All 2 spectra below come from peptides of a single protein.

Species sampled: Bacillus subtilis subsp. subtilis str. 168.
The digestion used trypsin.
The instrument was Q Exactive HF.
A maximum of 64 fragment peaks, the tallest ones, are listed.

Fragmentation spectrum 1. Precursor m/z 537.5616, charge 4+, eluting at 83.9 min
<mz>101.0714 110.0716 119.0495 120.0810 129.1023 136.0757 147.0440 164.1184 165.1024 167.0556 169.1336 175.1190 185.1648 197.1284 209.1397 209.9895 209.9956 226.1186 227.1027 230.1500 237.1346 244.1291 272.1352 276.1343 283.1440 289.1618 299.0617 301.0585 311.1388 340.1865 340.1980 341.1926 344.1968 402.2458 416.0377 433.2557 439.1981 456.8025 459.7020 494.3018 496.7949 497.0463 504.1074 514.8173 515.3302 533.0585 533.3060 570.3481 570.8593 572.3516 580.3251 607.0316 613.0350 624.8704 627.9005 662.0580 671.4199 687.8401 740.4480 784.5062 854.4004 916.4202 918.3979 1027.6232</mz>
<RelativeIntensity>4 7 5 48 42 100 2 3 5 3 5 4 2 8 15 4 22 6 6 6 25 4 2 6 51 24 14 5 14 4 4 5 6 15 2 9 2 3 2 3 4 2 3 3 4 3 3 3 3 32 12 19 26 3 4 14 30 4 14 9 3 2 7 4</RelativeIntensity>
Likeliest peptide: YFQTKPELLDKIVGLLGGR, probability 99%
Peak labels:
  136.0757 Imm-Y
  283.1440 a2
  120.0810 Imm-F
  572.3516 y6
  671.4199 y7
  613.0350 y17 3+
  289.1618 y3
  402.2458 y4
  662.0580 y18 3+
  311.1388 b2
  740.4480 y14 2+
  784.5062 y8
  227.1027 int PE
  276.1343 int FQ
  230.1500 int TK
  244.1291 int DK
  101.0714 Imm-Q
  175.1190 y1
  496.7949 y18 4+
  515.3302 y5
  340.1865 int PEL
  1027.6232 y10
  570.3481 y16 3+
  533.3060 parent-NH3 4+
  570.8593 y11 2+
  533.0585 parent-H2O 4+
  456.8025 y9 2+
  439.1981 b3
  497.0463 y18 4+ 13C
  272.1352 y3-NH3

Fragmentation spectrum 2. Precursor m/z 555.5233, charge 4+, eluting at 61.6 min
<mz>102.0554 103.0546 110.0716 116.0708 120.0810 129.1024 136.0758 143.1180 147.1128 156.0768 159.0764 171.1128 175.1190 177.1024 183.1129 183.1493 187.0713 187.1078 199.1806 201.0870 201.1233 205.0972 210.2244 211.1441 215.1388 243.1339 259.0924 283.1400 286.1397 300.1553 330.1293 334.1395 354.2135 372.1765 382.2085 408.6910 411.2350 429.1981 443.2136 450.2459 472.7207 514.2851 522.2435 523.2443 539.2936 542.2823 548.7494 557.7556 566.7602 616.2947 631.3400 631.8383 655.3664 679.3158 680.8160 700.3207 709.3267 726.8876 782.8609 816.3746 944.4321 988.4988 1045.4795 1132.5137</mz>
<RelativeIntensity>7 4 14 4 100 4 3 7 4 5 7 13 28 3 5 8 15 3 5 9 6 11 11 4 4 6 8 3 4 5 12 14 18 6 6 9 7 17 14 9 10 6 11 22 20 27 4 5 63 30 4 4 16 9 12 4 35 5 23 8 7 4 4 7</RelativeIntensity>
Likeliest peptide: VAEEIIFGEVSTGAHNDFQR, probability 99%
Peak labels:
  120.0810 Imm-F
  566.7602 y10 2+
  709.3267 y13 2+
  616.2947 y11 2+
  175.1190 y1
  542.2823 b5
  782.8609 y14 2+
  523.2443 y9 2+
  429.1981 b4
  655.3664 b6
  187.0713 int GE
  334.1395 int FGE
  443.2136 int AEEI
  110.0716 Imm-H
  171.1128 b2
  330.1293 int AEE
  680.8160 y12 2+
  205.0972 int FG
  522.2435 y14 3+
  472.7207 y8 2+
  201.0870 int AE
  679.3158 y5
  450.2459 y3
  408.6910 y6 2+
  259.0924 int EE
  816.3746 y6
  944.4321 y8
  102.0554 Imm-E
  143.1180 a2
  159.0764 int TG
  1132.5137 y10
  514.2851 a5
  372.1765 int EEI
  243.1339 int EI
  300.1553 b3
  557.7556 y10-H2O 2+
  215.1388 int EI-CO
  1045.4795 y9
  700.3207 y13-H2O 2+
  988.4988 b9
  286.1397 int GEV
  177.1024 int FG-CO
  283.1400 y4 2+
  187.1078 int VS

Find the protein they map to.
ATP-dependent zinc metalloprotease FtsH (ftsH, P37476).

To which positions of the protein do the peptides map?
YFQTKPELLDKIVGLLGGR (464-482), VAEEIIFGEVSTGAHNDFQR (483-502).

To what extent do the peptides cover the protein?
Out of 637 residues, 39; that is 6%.